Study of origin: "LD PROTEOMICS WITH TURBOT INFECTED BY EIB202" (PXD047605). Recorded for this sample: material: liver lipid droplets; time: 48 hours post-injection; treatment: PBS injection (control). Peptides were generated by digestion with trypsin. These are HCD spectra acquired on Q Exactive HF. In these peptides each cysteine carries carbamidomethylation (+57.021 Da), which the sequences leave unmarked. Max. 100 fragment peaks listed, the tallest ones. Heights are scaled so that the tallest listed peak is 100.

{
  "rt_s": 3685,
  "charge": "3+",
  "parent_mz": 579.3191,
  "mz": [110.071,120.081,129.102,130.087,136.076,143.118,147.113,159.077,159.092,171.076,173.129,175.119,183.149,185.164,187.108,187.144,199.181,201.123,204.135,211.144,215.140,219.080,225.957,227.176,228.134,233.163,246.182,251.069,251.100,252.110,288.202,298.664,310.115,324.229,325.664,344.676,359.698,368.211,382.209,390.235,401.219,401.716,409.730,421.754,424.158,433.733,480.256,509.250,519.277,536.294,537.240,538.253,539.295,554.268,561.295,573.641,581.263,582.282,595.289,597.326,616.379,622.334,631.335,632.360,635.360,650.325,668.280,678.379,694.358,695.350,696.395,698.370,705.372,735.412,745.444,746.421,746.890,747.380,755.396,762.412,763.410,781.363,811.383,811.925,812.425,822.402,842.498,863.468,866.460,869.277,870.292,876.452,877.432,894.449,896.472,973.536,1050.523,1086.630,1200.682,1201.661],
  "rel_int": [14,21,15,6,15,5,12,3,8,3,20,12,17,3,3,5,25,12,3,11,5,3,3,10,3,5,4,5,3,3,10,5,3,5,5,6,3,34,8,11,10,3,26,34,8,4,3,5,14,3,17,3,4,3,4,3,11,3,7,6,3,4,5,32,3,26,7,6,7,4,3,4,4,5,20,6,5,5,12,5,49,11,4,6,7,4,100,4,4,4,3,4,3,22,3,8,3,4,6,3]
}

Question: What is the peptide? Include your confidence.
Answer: LLDGHNLMPLLEGSVK
Estimated confidence: 99%

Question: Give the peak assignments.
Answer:
ion	m/z
y1+	147.113
y2+	246.182
y4+	390.235
y5+	519.277
y6+	632.360
y7+	745.444
y8+	842.498
y8++	421.754
y9+	973.536
y10+	1086.630
y14++	755.396
y15++	811.925
b2+	227.176
b6+	650.325
b6++	325.664
b7+	763.410
b7++	382.209
b8+	894.449
y1-H2O+	129.102
y1-NH3+	130.087
y4-NH3++	187.108
b8-NH3+	877.432
a2+	199.181
a6+	622.334
a7+	735.412
a8+	866.460
parent-NH3+++	573.641
internal PL-CO	183.149
internal PL	211.144
internal NL	228.134
internal HN	252.110
internal DGH	310.115
internal PLL	324.229
internal DGHN	424.158
internal PLLEGS	597.326
immonium H	110.071
y15++ iso1	812.425

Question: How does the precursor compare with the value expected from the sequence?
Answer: Calculation gives m/z 579.3186, hence an error of +0.9 ppm.

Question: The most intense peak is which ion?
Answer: The signal at m/z 842.498 corresponds to y8+, namely the last 8 residues (PLLEGSVK), charge 1+.

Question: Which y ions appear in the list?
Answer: y1, y2, y4, y5, y6, y7, y8, y9, y10, y14 and y15.

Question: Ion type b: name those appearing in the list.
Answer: b2, b6, b7 and b8.